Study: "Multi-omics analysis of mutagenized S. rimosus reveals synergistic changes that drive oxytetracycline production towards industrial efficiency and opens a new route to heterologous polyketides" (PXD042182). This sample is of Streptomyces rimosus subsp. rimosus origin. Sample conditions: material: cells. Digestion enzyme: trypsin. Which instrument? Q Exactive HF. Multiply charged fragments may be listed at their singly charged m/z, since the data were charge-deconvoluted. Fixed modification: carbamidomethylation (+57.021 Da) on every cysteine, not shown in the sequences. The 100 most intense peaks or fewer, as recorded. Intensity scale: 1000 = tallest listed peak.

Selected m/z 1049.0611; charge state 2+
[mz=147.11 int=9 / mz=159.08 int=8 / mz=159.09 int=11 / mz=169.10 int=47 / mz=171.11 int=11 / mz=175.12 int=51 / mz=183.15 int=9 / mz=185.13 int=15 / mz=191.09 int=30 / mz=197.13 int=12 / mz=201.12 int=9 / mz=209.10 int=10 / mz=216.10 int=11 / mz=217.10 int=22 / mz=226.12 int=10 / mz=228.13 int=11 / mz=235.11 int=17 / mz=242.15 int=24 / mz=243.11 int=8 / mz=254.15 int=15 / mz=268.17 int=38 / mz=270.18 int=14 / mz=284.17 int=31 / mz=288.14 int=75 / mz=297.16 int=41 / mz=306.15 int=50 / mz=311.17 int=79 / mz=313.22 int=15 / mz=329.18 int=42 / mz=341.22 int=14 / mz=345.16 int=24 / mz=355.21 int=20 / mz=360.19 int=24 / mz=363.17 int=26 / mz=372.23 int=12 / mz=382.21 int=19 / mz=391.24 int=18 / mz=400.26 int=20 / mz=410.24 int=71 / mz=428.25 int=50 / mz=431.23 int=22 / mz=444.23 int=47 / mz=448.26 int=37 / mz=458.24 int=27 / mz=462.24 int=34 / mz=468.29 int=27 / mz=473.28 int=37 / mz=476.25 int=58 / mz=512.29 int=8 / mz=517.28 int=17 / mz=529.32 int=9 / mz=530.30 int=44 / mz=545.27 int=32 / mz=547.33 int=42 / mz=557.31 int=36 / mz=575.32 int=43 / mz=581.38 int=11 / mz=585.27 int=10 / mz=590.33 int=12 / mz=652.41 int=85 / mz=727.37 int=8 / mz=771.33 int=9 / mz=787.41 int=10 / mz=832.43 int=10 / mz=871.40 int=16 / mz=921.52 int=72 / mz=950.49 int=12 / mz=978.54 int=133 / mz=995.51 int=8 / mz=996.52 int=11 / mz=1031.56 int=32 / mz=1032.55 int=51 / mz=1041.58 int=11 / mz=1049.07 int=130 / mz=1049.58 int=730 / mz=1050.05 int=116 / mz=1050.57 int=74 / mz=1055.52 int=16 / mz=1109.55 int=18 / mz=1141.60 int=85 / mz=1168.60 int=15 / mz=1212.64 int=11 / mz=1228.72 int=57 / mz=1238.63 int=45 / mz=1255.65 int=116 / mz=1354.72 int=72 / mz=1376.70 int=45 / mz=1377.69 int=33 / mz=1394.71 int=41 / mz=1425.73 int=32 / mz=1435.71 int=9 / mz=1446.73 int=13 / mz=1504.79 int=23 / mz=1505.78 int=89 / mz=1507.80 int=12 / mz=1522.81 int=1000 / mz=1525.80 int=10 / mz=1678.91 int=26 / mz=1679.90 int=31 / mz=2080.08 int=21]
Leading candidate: FSALGVPAVNYGPGDALLAHK (confident)
Modifications: none; Theoretical neutral mass: 2096.1055 Da; Error: +1.0 ppm; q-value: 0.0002; Protein match: Succinyl-diaminopimelate desuccinylase (dapE3, A0ABY3YYV3); Residues: 320-340
Peak labels: 147.11 y1, 159.08 internal SA, 169.10 internal PA, 171.11 internal LG, 185.13 internal AL, 197.13 internal VP, 209.10 internal AH, 217.10 b2-H2O, 235.11 b2, 242.15 internal ALG, 254.15 internal GVP, 268.17 internal VPA, 270.18 internal LGV, 284.17 y2, 288.14 b3-H2O, 306.15 b3, 329.18 internal SALG, 341.22 internal ALGV, 355.21 y3, 382.21 internal PAVN, 448.26 a5, 458.24 b5-H2O, 468.29 y4, 476.25 b5, 545.27 internal PAVNY, 547.33 a6, 557.31 b6-H2O, 575.32 b6, 581.38 y5, 652.41 y6, 921.52 y9, 978.54 y10, 1049.07 precursor^2, 1141.60 y11, 1238.63 y12-NH3, 1255.65 y12, 1354.72 y13, 1504.79 y15-H2O, 1505.78 y15-NH3, 1522.81 y15